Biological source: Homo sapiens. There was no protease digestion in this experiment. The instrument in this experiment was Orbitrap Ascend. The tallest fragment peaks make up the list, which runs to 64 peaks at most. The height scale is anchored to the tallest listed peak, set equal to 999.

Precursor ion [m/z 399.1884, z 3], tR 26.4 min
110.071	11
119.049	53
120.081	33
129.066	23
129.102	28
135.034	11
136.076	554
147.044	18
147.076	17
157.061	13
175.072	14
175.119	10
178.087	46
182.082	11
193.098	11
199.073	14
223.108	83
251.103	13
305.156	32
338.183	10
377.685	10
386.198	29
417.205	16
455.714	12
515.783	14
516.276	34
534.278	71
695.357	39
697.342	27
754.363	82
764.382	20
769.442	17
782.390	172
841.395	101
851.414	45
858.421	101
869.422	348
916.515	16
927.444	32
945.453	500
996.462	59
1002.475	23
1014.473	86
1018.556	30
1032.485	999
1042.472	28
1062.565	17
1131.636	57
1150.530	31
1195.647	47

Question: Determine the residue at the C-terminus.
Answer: Y, that is, tyrosine.

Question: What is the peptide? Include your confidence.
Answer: YSSSGYGRRY (prob. 99%)

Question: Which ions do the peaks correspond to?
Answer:
* 182.082 = y1
* 338.183 = y2
* 386.198 = y6²⁺
* 858.421 = y7
* 945.453 = y8
* 1032.485 = y9
* 251.103 = b2
* 1014.473 = b9
* 534.278 = y4-NH3
* 697.342 = y5-NH3
* 754.363 = y6-NH3
* 377.685 = y6-NH3²⁺
* 841.395 = y7-NH3
* 927.444 = y8-H2O
* 996.462 = b9-H2O
* 223.108 = a2
* 147.076 = internal SS-CO
* 157.061 = internal SS-H2O
* 175.072 = internal SS
* 136.076 = imm(Y)

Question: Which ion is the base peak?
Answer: The ion y9 accounts for m/z 1032.485: the last 9 residues (SSSGYGRRY), charge 1+.

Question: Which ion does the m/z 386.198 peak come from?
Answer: The annotation at m/z 386.198 is y6²⁺, which stands for the last 6 residues (GYGRRY), charge 2+.

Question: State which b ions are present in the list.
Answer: b2 and b9.

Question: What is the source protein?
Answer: Plectin (PLEC, Q15149), residues 4659 to 4668.